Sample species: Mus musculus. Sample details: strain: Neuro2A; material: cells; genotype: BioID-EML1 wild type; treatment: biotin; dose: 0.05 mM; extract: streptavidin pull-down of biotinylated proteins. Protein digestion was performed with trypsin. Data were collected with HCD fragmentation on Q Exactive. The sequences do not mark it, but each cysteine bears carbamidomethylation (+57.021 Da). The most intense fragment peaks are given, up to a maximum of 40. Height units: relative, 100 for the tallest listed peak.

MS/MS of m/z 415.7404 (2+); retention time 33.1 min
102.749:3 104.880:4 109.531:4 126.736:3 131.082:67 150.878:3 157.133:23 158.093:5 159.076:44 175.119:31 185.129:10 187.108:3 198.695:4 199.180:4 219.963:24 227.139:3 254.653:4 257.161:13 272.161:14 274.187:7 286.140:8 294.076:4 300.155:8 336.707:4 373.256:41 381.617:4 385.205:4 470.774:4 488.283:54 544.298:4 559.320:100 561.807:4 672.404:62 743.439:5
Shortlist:
- SALADVVR (high)
Modified residues: none
Molecular formula: C35H63N11O12
Calculated mass: 829.4658 Da
Source protein: Echinoderm microtubule-associated protein-like 1 (Eml1, Q05BC3)
Taxon: Mus musculus
Order not fixed by the main ion series: none
Peak labels:
- y1, 175.119
- y2, 274.187
- y3, 373.256
- y4, 488.283
- y5, 559.320
- y6, 672.404
- y6^2, 336.707
- y7, 743.439
- b2, 159.076
- b3, 272.161
- y1-17, 158.093
- y2-17, 257.161
- a2, 131.082
- internal AL-28, 157.133
- internal AL, 185.129
- internal ADV, 286.140
- internal LAD, 300.155
- internal ADVV, 385.205